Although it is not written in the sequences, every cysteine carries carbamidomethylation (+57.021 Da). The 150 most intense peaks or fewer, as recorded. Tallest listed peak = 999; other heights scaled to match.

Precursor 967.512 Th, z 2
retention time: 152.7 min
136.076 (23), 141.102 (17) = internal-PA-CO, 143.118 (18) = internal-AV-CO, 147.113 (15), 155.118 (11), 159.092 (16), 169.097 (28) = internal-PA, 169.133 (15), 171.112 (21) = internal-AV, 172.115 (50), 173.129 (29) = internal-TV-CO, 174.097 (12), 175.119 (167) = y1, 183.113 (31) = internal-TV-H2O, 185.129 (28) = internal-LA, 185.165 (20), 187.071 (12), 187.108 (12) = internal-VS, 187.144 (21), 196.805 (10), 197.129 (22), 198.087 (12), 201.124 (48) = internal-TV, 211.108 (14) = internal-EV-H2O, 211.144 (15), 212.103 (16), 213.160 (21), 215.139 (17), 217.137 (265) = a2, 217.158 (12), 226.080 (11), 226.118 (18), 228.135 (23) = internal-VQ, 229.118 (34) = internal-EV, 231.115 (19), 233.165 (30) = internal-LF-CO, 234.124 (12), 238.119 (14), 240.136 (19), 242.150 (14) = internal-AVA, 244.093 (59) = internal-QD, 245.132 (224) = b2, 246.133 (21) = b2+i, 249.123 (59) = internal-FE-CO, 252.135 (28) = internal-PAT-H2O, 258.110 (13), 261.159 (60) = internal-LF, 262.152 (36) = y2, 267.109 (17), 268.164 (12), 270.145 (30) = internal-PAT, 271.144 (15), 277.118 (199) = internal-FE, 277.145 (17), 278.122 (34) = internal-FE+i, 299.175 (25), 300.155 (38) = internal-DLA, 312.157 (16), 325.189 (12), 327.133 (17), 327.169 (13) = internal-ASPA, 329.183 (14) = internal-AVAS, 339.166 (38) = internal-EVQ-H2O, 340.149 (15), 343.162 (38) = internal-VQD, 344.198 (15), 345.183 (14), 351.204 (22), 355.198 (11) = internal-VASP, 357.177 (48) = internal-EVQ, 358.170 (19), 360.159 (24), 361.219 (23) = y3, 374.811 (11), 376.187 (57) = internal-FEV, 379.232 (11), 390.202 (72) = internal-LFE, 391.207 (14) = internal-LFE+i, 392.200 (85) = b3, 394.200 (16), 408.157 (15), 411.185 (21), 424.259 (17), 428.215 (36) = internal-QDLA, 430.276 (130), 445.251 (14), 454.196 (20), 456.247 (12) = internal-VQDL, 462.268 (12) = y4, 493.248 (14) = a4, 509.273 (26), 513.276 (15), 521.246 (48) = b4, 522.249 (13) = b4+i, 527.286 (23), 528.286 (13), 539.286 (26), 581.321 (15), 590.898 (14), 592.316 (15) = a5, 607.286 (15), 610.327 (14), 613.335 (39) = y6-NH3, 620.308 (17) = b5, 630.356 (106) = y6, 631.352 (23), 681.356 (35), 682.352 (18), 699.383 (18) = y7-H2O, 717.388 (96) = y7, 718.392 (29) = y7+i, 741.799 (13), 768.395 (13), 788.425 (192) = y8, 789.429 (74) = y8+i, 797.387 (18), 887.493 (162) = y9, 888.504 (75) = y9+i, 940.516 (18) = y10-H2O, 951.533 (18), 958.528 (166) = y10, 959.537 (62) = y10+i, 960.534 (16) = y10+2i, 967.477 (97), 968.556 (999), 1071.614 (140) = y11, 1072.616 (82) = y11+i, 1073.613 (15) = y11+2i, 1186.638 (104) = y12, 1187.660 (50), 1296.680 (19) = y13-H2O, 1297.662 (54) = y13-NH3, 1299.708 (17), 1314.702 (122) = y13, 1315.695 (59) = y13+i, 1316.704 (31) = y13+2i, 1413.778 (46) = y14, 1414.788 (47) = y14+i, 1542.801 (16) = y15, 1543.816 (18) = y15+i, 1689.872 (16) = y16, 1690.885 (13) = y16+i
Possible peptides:
* MLFEVQDLAVASPATVSR, probability 0.50
* MIFEVQDLAVASPATVSR, probability 0.50
Observed mass: 1933.009 Da

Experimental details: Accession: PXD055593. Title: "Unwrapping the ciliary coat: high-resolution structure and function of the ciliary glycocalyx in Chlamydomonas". This sample is of Chlamydomonas reinhardtii origin. The study characterises the ciliary glycocalyx of Chlamydomonas reinhardtii, whose main component is the mucin-like glycoprotein FMG1B, using cryo-EM, cryo-ET and proteomics, and compares wild type with fmg1b and fmg1a-fmg1b mutants. The runs deposited here are in-source CID LC-MS/MS analyses of isolated cilia from the wild-type strain, used to identify N-glycosites of FMG1B. The sample: strain: M32; genotype: wild type; material: isolated cilia. For digestion, trypsin was used. The spectra come from Q Exactive HF, and fragmentation was by HCD.